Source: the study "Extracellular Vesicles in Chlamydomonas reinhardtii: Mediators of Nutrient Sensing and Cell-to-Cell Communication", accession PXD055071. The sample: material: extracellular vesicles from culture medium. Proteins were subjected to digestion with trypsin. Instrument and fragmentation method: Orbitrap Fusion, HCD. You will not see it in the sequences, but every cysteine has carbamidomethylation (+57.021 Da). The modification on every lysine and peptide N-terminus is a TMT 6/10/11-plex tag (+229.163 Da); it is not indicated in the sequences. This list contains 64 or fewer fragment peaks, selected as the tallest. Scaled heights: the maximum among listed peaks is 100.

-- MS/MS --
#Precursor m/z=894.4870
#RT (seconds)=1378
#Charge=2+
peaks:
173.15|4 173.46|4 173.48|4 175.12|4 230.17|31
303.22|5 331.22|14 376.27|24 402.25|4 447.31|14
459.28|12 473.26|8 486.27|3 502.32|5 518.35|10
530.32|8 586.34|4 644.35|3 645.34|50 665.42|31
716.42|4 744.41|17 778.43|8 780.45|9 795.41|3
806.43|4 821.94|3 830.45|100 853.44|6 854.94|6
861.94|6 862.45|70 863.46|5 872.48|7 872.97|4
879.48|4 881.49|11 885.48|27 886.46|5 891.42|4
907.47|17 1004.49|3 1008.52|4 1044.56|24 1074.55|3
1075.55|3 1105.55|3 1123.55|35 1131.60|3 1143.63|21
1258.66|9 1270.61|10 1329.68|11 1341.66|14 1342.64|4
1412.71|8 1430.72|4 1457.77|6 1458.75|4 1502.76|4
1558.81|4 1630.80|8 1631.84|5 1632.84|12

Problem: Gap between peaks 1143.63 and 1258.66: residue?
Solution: gap=115.03; residue=aspartate (D); residue mass=115.03

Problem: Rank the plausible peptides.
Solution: TQADVYTDFAAK
Match probability: 99%

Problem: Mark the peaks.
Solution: whole tag = 230.17, a1+ = 303.22, b1+ = 331.22, y1+ = 376.27, y2+ = 447.31, b2+ = 459.28, a3+ = 502.32, y3+ = 518.35, b3+ = 530.32, b4+ = 645.34, y4+ = 665.42, b5+ = 744.41, y5+ = 780.45, a6+ = 879.48, y6+ = 881.49, precursor-H2O++ = 885.48, b6+ = 907.47, b7+ = 1008.52, y7+ = 1044.56, b8-H2O+ = 1105.55, b8+ = 1123.55, y8+ = 1143.63, y9+ = 1258.66, b9+ = 1270.61, y10+ = 1329.68, b10+ = 1341.66, b11+ = 1412.71, y11+ = 1457.77

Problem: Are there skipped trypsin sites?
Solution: No missed cleavages.

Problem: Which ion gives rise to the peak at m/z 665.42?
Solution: Assignment for m/z 665.42: y4+, i.e. the last 4 residues (FAAK), charge 1+.

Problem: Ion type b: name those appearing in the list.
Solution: b1, b2, b3, b4, b5, b6, b7, b8, b9, b10 and b11.